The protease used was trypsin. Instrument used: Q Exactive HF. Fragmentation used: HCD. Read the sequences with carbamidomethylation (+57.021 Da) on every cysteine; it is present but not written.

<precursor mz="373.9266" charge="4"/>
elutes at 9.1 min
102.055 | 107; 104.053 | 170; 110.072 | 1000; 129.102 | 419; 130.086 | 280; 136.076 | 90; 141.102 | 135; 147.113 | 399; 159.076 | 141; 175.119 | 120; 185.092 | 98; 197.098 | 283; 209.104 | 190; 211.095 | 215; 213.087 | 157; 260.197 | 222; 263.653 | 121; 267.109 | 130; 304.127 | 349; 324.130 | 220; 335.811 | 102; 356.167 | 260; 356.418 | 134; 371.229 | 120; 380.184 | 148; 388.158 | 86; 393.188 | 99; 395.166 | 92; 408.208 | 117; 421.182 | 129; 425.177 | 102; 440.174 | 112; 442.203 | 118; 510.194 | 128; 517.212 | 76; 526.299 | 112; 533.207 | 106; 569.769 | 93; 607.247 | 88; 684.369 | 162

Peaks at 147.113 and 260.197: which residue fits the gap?
The residue mass of leucine or isoleucine (L/I) is 113.084, which matches the gap of 113.084.

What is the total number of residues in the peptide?
14 residues.

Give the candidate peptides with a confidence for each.
  APDAHADMGTHEIK	almost certain, 99%

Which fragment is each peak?
102.055: immonium E
104.053: immonium M
110.072: immonium H
129.102: y1-H2O
130.086: y1-NH3
141.102: a2
147.113: y1
159.076: int(GT)
185.092: int(PD-CO)
209.104: int(AH)
213.087: int(PD)
260.197: y2
263.653: y4++
267.109: int(HE)
324.130: int(DAH)
356.167: y13++++
356.418: y13++++ isotope
371.229: y3-H2O
380.184: y10+++
395.166: int(DAHA)
408.208: y7++
421.182: int(PDAH)
425.177: int(GTHE)
442.203: y12+++
526.299: y4
569.769: y10++
607.247: int(PDAHAD)
684.369: y6